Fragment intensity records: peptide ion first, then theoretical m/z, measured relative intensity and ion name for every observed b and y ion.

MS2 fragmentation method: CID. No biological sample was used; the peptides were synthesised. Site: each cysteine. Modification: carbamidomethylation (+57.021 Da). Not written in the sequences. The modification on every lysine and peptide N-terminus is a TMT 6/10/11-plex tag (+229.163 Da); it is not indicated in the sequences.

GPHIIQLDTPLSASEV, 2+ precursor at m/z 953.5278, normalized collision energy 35
#1 287.19 13 [b1]
#2 334.16 13 [y3]
#3 492.23 52 [y5]
#4 521.30 104 [b3]
#5 552.32 169 [b8^2+]
#6 602.85 480 [b9^2+]
#7 605.31 13 [y6]
#8 634.39 350 [b4]
#9 651.37 156 [b10^2+]
#10 702.37 610 [y7]
#11 707.92 765 [b11^2+]
#12 747.47 519 [b5]
#13 751.43 285 [b12^2+]
#14 761.91 13 [y14^2+]
#15 786.95 156 [b13^2+]
#16 803.41 298 [y8]
#17 810.44 26 [y15^2+]
#18 830.47 467 [b14^2+]
#19 875.53 363 [b6]
#20 894.99 999 [b15^2+]
#21 918.44 39 [y9]
#22 988.61 415 [b7]
#23 1031.53 78 [y10]
#24 1103.64 661 [b8]
#25 1159.58 130 [y11]
#26 1204.69 999 [b9]
#27 1272.67 78 [y12]
#28 1301.74 13 [b10]
#29 1385.75 13 [y13]
#30 1414.83 272 [b11]
#31 1501.86 13 [b12]

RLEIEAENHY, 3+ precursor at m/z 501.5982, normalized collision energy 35
#1 182.08 40 [y1]
#2 193.64 20 [b1^2+]
#3 217.10 20 [y3^2+]
#4 250.18 10 [b2^2+]
#5 314.70 110 [b3^2+]
#6 317.14 20 [y5^2+]
#7 319.14 50 [y2]
#8 371.24 40 [b4^2+]
#9 381.66 30 [y6^2+]
#10 386.27 20 [b1]
#11 433.18 80 [y3]
#12 435.77 330 [b5^2+]
#13 438.20 20 [y7^2+]
#14 471.28 100 [b6^2+]
#15 535.81 240 [b7^2+]
#16 559.26 10 [y9^2+]
#17 562.23 100 [y4]
#18 592.83 999 [b8^2+]
#19 628.40 20 [b3]
#20 633.26 150 [y5]
#21 661.36 380 [b9^2+]
#22 762.31 20 [y6]
#23 875.39 20 [y7]
#24 1184.65 10 [b8]

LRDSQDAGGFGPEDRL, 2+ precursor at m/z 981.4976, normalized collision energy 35
#1 288.20 70 [y2]
#2 343.25 20 [b1]
#3 403.23 70 [y3]
#4 499.36 50 [b2]
#5 614.38 200 [b3]
#6 629.33 20 [y5]
#7 667.34 10 [b11^2+]
#8 686.35 30 [y6]
#9 701.41 10 [b4]
#10 780.39 20 [b13^2+]
#11 810.37 20 [y15^2+]
#12 829.47 60 [b5]
#13 833.42 30 [y7]
#14 837.90 140 [b14^2+]
#15 890.44 30 [y8]
#16 915.95 380 [b15^2+]
#17 944.50 999 [b6]
#18 947.46 40 [y9]
#19 1015.54 30 [b7]
#20 1018.50 979 [y10]
#21 1072.56 20 [b8]
#22 1129.58 30 [b9]
#23 1133.52 30 [y11]
#24 1276.65 40 [b10]
#25 1333.67 50 [b11]
#26 1348.61 270 [y13]
#27 1463.64 60 [y14]
#28 1559.77 100 [b13]
#29 1674.79 260 [b14]

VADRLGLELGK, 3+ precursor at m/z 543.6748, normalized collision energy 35
#1 188.64 30 [y1^2+]
#2 273.69 15 [y3^2+]
#3 329.24 106 [b1]
#4 336.21 166 [b4^2+]
#5 376.28 227 [y1]
#6 392.75 30 [b5^2+]
#7 400.28 45 [b2]
#8 421.26 106 [b6^2+]
#9 433.30 802 [y2]
#10 477.80 166 [b7^2+]
#11 479.81 15 [y7^2+]
#12 515.30 530 [b3]
#13 546.38 30 [y3]
#14 557.86 999 [y8^2+]
#15 598.86 136 [b9^2+]
#16 615.37 45 [y9^2+]
#17 627.37 76 [b10^2+]
#18 650.89 424 [y10^2+]
#19 671.40 61 [b4]
#20 675.42 197 [y4]
#21 788.51 30 [y5]
#22 841.51 15 [b6]
#23 845.53 45 [y6]
#24 958.61 106 [y7]
#25 1083.64 15 [b8]

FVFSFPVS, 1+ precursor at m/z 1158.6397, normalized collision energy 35
#1 377.24 60 [b1]
#2 476.31 130 [b2]
#3 623.38 220 [b3]
#4 710.41 410 [b4]
#5 782.41 10 [y7]
#6 857.48 999 [b5]
#7 954.53 60 [b6]
#8 1053.60 410 [b7]

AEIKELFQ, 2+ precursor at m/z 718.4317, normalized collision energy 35
#1 294.14 20 [y2]
#2 301.21 40 [b1]
#3 430.25 120 [b2]
#4 450.80 60 [b4^2+]
#5 515.32 559 [b5^2+]
#6 543.33 50 [b3]
#7 571.86 490 [b6^2+]
#8 645.40 999 [b7^2+]
#9 893.53 80 [y5]
#10 900.59 20 [b4]
#11 1006.61 100 [y6]
#12 1029.63 20 [b5]
#13 1135.66 60 [y7]
#14 1142.72 40 [b6]
#15 1289.79 20 [b7]

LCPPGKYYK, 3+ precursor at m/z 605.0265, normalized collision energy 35
#1 343.25 170 [b1]
#2 376.28 70 [y1]
#3 503.28 310 [b2]
#4 530.33 40 [y4^2+]
#5 539.34 70 [y2]
#6 556.34 100 [b6^2+]
#7 558.84 70 [y5^2+]
#8 607.37 60 [y6^2+]
#9 637.87 70 [b7^2+]
#10 655.90 999 [y7^2+]
#11 702.40 80 [y3]
#12 719.40 70 [b8^2+]
#13 735.91 679 [y8^2+]
#14 754.41 20 [b5]
#15 1116.68 10 [y5]
#16 1213.73 20 [y6]
#17 1310.79 20 [y7]